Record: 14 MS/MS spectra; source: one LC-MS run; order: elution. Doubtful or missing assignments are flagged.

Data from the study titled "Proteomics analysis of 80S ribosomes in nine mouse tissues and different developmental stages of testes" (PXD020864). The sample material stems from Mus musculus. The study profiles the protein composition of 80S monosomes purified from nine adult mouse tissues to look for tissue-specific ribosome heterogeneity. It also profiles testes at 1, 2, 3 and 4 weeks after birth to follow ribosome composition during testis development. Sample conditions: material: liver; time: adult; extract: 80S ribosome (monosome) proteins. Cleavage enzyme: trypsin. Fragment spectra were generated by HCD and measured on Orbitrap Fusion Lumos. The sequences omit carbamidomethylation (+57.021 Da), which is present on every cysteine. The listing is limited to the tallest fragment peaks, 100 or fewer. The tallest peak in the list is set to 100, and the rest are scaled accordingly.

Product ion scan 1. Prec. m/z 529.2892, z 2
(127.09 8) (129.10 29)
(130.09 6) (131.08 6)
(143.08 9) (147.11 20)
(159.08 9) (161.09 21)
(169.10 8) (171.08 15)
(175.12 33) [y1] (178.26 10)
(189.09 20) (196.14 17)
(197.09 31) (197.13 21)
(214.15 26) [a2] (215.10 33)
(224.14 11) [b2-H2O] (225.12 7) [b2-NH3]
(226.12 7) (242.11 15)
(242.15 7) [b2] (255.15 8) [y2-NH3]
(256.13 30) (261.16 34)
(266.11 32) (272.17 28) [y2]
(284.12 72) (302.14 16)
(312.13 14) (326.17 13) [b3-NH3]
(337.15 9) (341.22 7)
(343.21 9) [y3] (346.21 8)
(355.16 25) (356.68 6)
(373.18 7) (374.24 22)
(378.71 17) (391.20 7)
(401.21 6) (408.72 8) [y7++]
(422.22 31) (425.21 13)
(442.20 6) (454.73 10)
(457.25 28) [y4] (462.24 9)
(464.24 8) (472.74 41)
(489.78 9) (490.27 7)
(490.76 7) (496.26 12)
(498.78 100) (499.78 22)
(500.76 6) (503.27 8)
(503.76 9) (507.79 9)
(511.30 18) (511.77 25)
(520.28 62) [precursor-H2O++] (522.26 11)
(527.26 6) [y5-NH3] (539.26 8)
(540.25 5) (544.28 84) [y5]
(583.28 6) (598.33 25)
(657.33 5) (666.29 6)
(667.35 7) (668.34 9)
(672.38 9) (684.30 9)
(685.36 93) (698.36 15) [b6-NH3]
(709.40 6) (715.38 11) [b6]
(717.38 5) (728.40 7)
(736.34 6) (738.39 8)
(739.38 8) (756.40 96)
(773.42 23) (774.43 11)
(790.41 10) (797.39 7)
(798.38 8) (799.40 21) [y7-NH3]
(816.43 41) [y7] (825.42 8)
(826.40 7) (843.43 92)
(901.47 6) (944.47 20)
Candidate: QLTK(+43.01)SNAPR, 90%
Formula: C43H76N16O15
Calculated mass: 1056.5676 Da
Error: -3.6 ppm
Intensity explained: 22%
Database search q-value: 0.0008

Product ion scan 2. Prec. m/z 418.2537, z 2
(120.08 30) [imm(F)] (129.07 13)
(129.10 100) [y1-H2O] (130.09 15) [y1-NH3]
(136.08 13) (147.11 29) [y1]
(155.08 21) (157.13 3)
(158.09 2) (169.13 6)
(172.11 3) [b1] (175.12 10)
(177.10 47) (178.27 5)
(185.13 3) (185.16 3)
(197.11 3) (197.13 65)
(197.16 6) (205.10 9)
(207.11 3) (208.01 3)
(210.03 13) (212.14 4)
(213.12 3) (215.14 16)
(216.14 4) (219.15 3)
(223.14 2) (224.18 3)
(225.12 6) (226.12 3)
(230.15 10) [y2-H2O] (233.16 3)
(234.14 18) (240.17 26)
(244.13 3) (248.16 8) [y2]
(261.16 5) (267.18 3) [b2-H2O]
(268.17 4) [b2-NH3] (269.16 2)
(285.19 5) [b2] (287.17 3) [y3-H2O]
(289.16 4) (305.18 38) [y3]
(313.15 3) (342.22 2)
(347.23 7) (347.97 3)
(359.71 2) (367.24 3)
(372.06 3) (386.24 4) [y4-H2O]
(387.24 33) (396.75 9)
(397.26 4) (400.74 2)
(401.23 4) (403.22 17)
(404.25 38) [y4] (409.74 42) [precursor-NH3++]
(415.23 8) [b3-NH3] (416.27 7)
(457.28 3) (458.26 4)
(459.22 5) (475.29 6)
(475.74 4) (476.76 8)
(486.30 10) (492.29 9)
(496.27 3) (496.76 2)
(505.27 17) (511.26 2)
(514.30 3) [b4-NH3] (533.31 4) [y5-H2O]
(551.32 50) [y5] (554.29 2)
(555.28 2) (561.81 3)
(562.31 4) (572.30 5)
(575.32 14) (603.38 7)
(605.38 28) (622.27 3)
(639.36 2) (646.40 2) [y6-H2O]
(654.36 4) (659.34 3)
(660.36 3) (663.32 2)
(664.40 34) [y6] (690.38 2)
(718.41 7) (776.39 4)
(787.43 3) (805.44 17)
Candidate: (+43.01)-KIFVGTK, 70%; or K(+43.01)IFVGTK, 20%
Too few site-determining ions to place the modification firmly.

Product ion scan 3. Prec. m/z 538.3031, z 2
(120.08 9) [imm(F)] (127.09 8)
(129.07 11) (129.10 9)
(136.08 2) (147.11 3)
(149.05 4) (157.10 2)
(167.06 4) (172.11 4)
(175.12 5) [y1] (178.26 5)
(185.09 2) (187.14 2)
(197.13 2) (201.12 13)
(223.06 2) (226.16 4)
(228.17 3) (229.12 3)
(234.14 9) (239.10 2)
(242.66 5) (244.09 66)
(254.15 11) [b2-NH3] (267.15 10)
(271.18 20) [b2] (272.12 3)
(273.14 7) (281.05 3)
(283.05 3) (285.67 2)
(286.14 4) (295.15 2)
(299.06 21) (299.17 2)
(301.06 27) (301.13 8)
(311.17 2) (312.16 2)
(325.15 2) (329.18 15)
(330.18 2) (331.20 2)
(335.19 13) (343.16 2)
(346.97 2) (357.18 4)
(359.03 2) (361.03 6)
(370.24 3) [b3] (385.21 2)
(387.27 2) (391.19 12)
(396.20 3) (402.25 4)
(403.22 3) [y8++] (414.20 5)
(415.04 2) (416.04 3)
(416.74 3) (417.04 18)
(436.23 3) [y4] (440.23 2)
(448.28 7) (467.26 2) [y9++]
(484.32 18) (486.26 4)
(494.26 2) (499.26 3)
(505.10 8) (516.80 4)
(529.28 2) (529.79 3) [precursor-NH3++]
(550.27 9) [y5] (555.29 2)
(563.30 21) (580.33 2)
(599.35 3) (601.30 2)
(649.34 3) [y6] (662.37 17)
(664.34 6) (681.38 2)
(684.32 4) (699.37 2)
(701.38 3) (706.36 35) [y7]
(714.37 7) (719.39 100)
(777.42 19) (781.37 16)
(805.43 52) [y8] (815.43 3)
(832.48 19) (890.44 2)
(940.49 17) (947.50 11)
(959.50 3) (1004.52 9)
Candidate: (+43.01)-VKVGVNGFGR, 55%; or VK(+43.01)VGVNGFGR, 30%; or none of these, 15%
Too few site-determining ions to place the modification firmly.

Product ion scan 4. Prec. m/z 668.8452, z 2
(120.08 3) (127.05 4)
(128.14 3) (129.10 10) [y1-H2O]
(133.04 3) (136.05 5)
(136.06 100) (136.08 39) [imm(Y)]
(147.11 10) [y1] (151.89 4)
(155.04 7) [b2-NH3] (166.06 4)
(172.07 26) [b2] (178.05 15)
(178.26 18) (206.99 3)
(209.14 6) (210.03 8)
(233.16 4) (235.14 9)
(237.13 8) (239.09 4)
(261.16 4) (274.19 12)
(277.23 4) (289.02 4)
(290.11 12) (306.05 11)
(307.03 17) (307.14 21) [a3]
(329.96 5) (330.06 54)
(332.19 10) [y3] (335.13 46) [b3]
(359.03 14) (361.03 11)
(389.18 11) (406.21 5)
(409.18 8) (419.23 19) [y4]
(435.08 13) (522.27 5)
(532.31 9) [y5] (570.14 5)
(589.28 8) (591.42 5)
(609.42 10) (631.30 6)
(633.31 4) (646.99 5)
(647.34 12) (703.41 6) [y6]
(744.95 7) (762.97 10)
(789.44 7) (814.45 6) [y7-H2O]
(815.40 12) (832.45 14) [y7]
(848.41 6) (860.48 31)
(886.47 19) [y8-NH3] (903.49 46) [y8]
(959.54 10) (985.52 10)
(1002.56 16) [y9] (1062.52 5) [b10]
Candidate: GNYVAEK(+43.01)ISGQK, 90%
Formula: C57H93N17O20
Calculated mass: 1335.6783 Da
Error: -1.8 ppm
Intensity explained: 36%
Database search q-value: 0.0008

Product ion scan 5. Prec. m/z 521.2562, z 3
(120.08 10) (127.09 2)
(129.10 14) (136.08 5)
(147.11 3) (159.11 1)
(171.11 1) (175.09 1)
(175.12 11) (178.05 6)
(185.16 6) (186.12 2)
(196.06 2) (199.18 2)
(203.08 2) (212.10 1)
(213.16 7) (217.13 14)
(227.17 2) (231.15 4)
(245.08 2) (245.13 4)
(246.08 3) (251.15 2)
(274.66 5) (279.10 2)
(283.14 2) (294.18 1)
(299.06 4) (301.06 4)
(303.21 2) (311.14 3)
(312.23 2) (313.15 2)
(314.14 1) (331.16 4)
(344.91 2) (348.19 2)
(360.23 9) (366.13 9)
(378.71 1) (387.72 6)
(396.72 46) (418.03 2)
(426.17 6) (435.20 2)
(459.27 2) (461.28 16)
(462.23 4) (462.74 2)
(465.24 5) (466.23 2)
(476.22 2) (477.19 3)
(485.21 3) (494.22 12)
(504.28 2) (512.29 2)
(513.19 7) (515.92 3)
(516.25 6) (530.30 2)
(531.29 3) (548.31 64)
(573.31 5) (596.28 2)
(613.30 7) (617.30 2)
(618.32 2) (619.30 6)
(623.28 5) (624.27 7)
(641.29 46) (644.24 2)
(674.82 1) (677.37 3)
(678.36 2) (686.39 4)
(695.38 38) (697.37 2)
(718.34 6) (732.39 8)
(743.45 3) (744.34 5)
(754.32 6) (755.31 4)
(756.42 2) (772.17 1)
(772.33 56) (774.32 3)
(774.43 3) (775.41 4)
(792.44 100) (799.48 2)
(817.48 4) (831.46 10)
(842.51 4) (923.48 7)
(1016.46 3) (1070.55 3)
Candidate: unidentified

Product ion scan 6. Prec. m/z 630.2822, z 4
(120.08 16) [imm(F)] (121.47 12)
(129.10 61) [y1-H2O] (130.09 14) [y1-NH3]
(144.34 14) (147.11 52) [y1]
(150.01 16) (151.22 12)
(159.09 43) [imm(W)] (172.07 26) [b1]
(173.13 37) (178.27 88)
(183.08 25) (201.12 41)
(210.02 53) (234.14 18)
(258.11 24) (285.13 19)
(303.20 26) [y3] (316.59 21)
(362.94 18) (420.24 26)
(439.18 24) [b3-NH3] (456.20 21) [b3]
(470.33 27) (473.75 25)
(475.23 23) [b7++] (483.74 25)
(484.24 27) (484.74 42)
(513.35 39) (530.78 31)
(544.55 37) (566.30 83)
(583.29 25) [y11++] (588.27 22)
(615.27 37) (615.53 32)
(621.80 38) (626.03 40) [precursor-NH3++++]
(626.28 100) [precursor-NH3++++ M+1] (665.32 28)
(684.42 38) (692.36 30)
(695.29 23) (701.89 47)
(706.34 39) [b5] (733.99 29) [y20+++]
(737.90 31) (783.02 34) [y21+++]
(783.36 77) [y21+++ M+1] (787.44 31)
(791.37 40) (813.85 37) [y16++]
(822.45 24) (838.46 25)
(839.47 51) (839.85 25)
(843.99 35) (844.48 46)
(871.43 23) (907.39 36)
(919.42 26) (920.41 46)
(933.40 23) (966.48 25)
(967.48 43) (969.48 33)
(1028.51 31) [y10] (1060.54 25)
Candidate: (+43.01)-QFHLHWGSSDDHGSEHTVDGVK, 35%; or none of these, 65%

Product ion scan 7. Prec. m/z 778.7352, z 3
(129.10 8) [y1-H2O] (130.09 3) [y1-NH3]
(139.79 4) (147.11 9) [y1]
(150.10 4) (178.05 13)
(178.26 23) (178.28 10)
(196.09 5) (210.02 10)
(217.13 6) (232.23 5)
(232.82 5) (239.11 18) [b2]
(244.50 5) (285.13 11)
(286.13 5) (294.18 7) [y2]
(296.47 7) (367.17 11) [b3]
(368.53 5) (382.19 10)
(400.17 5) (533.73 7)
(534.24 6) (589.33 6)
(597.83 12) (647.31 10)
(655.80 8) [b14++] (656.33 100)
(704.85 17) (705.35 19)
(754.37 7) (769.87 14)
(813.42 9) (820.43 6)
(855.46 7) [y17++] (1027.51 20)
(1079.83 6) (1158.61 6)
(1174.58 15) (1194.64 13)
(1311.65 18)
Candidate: THQVSAAPTSSAGDGFKANLVFK via the M+1 peak, 85%; or none of these, 15%
Formula: C103H161N29O33
Calculated mass: 2332.1812 Da
Intensity explained: 14%
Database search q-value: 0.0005

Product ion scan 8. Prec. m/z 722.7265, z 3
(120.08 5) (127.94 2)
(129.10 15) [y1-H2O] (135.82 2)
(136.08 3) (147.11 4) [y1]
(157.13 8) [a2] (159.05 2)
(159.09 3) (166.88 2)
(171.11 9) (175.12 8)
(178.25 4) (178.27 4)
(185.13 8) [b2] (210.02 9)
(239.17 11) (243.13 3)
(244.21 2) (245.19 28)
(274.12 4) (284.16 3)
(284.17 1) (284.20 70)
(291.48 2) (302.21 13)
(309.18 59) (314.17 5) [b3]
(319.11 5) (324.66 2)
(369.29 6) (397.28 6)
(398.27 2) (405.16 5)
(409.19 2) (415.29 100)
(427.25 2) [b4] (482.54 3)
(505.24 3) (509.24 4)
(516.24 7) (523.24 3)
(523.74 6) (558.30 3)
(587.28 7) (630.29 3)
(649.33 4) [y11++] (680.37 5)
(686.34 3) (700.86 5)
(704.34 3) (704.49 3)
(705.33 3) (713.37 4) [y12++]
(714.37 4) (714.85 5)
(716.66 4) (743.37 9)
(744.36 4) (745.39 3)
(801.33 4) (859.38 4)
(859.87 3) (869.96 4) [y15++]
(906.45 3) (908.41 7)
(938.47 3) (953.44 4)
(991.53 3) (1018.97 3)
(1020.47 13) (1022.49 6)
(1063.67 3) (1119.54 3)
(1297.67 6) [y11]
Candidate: AIELEAIKPTHQVLSMQEK via the M+1 peak, 65%; or none of these, 35%

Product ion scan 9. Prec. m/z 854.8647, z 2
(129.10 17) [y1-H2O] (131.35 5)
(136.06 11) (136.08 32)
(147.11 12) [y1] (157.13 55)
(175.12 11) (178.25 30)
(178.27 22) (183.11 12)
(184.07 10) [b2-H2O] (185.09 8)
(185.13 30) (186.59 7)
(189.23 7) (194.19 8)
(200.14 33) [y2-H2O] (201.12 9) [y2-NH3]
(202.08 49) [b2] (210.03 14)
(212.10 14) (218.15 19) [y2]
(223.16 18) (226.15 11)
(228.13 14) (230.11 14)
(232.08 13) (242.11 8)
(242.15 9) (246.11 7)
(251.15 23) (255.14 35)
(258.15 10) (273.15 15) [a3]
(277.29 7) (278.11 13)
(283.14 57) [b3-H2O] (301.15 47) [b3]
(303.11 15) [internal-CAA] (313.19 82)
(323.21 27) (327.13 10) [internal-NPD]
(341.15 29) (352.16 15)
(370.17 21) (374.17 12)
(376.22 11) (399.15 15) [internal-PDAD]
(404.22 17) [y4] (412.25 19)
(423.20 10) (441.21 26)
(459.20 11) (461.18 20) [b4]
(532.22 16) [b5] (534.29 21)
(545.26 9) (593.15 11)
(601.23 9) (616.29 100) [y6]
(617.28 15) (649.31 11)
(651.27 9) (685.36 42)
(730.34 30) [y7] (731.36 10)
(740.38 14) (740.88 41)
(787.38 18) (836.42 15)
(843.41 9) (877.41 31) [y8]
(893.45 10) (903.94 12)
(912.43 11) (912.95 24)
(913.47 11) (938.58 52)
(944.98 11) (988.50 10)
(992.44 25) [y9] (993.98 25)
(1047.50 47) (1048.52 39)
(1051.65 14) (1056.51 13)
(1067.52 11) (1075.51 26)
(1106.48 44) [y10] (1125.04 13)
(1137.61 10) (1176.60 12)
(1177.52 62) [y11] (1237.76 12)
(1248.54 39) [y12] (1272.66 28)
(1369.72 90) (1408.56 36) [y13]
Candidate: (+43.01)-GTVCAANDFNPDADAK, 90%
Formula: C69H105N21O28S
Calculated mass: 1707.7159 Da
Error: -0.6 ppm
Intensity explained: 34%
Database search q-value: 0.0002

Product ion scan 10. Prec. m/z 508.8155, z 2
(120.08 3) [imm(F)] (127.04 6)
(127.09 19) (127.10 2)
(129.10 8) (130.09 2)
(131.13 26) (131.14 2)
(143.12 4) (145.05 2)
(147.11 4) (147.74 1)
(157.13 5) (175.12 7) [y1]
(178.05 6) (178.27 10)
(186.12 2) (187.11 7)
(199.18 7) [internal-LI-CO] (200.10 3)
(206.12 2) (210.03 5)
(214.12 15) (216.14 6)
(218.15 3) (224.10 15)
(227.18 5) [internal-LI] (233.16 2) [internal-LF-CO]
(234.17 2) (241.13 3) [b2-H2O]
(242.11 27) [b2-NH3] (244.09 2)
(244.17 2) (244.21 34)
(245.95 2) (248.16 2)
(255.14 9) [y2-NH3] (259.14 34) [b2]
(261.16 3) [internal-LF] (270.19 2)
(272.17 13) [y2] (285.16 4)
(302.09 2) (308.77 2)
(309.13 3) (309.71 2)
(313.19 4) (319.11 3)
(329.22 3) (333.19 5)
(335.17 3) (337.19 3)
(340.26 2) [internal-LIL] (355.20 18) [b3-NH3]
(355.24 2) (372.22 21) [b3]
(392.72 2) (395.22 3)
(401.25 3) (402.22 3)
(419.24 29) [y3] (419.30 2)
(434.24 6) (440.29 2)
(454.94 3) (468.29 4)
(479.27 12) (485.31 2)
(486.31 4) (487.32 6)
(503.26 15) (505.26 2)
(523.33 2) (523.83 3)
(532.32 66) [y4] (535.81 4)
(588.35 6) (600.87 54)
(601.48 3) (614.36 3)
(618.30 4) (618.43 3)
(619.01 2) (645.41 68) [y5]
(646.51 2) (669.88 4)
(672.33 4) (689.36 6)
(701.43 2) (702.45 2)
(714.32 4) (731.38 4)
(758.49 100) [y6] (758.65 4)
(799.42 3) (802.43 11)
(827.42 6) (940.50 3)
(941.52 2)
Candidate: SK(+43.01)LILFPR, 60%; or (+43.01)-SKLILFPR, 25%
Too few site-determining ions to place the modification firmly.

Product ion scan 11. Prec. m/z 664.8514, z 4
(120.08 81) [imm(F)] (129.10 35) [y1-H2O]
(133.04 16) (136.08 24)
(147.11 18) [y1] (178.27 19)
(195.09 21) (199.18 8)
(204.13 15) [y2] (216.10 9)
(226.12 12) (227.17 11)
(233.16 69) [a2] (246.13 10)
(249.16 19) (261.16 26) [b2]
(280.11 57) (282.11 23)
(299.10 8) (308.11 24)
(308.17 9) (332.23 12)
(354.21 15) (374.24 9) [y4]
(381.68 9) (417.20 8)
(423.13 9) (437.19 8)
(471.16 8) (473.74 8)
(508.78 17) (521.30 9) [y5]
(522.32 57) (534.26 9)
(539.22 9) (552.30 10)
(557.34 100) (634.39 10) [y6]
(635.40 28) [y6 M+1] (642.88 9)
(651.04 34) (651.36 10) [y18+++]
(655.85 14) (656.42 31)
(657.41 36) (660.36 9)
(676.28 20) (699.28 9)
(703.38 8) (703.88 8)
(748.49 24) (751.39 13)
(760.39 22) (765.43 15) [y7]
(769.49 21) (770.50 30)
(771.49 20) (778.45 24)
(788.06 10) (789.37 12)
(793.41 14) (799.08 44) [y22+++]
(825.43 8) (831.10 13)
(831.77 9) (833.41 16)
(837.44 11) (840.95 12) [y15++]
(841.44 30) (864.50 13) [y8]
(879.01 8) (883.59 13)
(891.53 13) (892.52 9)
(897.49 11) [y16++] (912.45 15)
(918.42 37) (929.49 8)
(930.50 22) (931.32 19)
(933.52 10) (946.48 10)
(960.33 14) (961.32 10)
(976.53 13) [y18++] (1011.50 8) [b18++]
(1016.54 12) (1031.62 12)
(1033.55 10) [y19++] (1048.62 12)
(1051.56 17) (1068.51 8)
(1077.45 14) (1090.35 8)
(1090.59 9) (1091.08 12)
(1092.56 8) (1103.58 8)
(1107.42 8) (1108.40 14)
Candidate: FLTNNNSAIDKTQSEKVMLFGLGK via the M+1 peak, 98%
Formula: C117H191N31O37S
Calculated mass: 2654.3738 Da
Intensity explained: 25%
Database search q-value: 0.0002

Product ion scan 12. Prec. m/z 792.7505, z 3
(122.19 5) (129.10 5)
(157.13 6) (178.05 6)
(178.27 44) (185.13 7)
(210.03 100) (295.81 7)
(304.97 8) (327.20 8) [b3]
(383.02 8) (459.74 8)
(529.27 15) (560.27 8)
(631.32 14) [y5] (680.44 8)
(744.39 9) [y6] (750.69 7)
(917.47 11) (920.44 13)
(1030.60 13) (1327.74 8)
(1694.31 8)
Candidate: KPTHLNSHEKAKMELPLDMR via the M+1 peak, 60%; or GADKVNTFSALLLEPYKPPSTQ, 15%; or none of these, 25%
The evidence is split between these peptides.

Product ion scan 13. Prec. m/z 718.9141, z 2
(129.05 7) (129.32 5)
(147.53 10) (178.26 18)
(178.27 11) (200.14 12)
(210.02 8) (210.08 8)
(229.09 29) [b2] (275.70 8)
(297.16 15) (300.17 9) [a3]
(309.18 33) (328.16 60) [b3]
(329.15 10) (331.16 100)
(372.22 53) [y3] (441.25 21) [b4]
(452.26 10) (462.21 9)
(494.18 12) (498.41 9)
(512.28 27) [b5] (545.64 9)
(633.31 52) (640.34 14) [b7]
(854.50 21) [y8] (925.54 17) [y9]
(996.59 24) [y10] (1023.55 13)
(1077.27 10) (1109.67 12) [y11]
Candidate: (+43.01)-ANVIAAGLAQIPQK, 90%
Formula: C63H109N19O19
Calculated mass: 1435.8147 Da
Error: -0.7 ppm
Intensity explained: 44%
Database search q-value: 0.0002

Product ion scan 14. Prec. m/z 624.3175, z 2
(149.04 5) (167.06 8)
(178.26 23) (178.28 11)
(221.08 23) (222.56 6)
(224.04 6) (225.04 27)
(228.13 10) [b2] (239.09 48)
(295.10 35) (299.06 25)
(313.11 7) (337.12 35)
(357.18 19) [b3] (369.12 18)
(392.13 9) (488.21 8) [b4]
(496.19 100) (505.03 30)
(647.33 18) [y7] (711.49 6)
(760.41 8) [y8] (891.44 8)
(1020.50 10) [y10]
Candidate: (+43.01)-AIEMLGGELGSK, 40%; or none of these, 60%